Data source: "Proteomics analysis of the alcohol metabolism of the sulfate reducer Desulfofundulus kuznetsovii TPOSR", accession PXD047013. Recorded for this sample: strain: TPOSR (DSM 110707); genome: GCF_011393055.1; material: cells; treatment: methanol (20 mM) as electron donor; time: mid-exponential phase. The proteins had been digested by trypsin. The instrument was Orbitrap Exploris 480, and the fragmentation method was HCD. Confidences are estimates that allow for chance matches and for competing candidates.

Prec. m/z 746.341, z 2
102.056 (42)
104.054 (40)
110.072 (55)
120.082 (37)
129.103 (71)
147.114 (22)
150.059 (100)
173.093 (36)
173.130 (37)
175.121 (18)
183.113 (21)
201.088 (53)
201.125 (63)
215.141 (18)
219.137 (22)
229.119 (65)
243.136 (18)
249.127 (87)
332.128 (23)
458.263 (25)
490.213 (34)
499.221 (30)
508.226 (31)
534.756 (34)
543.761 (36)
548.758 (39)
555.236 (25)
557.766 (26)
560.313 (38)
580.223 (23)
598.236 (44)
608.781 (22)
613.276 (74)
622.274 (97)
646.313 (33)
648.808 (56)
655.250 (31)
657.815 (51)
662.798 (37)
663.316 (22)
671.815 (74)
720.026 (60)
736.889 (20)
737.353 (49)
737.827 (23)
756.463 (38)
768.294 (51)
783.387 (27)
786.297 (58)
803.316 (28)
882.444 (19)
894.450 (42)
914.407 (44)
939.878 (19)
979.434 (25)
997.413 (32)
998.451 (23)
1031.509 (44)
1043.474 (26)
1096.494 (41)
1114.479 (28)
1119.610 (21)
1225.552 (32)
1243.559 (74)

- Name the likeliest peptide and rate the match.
  EAMEHGMKTVEVM
Probability: 99%

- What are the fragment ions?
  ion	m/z
y1	150.059
y2	249.127
y8	894.450
y9	1031.509
b2	201.088
b3	332.128
b5	598.236
b6	655.250
b7	786.297
b8	914.407
b9^2	508.226
b10^2	557.766
b11	1243.559
b11^2	622.274
b12^2	671.815
b5-H2O	580.223
b7-H2O	768.294
b9-H2O	997.413
b9-H2O^2	499.221
b10-H2O	1096.494
b10-H2O^2	548.758
b11-H2O	1225.552
b11-H2O^2	613.276
b12-H2O^2	662.798
a1	102.056
a2	173.093
precursor-NH3^2	737.827
internal TV-CO	173.130
internal TV-H2O	183.113
internal TV	201.125
internal VE	229.119
internal KTVE	458.263
Imm-M	104.054
Imm-H	110.072

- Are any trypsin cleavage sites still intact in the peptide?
  Yes, 1: after K8.

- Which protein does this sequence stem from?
  Small ribosomal subunit protein uS11 (rpsK, A0A6N7IMV1, Desulfofundulus thermobenzoicus), residues 73 to 85; number of other genes with the same peptide: 1.

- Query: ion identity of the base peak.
  At m/z 150.059 the ion is y1, which denotes the last residue (M), charge 1+.